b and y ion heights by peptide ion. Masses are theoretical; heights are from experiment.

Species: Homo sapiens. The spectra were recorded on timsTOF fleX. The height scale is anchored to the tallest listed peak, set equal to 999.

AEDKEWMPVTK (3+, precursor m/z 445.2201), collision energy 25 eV
444.209(779) b4, 494.216(999) b8++, 761.401(585) y6, 890.371(731) b7, 890.444(268) y7,
1018.539(244) y8

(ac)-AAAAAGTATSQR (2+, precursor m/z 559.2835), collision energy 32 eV
562.294(341) y5, 720.363(999) y7, 791.401(682) y8, 862.438(828) y9, 933.475(975) y10,
1004.512(658) y11

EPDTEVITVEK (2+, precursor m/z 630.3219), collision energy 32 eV
572.220(999) b5, 784.372(149) b7, 817.467(552) y7, 885.420(447) b8, 918.514(552) y8,
1033.541(343) y9

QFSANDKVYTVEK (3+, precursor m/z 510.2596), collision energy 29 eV
476.271(851) y4, 548.246(796) b5, 627.322(980) y11++, 791.368(684) b7, 890.437(777) b8,
981.525(999) y8, 1095.568(684) y9

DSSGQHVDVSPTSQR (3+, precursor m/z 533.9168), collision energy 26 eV
774.410(159) y7, 826.333(145) b8, 889.437(912) y8, 925.401(999) b9, 988.506(463) y9,
1012.433(565) b10

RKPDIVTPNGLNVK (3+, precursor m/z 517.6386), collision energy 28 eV
653.367(573) b12++, 709.436(162) b6, 810.483(455) b7, 842.473(999) y8, 941.541(294) y9,
1054.625(500) y10

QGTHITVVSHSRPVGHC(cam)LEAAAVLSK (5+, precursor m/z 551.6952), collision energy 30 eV
901.535(616) y9, 916.483(999) y17++, 927.463(630) b17++, 959.999(684) y18++, 1009.534(876) y19++,
1061.566(287) y10

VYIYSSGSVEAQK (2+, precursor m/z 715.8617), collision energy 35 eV
892.437(999) y9, 1055.500(957) y10, 1156.552(531) b11, 1168.584(425) y11, 1284.611(255) b12

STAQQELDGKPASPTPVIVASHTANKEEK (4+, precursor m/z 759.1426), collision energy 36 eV
607.312(810) y11++, 645.284(149) b6, 860.965(999) y16++, 873.395(783) b8, 904.481(162) y17++,
988.526(756) y19++, 1043.512(230) y9, 1058.511(675) b10, 1226.601(419) b12

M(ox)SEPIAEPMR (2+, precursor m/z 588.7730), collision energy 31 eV
603.292(799) y5, 774.334(813) b7, 813.429(519) y7, 871.387(999) b8, 942.471(386) y8,
1029.503(959) y9

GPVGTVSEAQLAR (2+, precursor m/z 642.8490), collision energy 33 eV
873.479(272) y8, 926.458(287) b10, 974.527(338) y9, 1031.548(999) y10, 1039.542(492) b11,
1110.579(272) b12, 1130.616(73) y11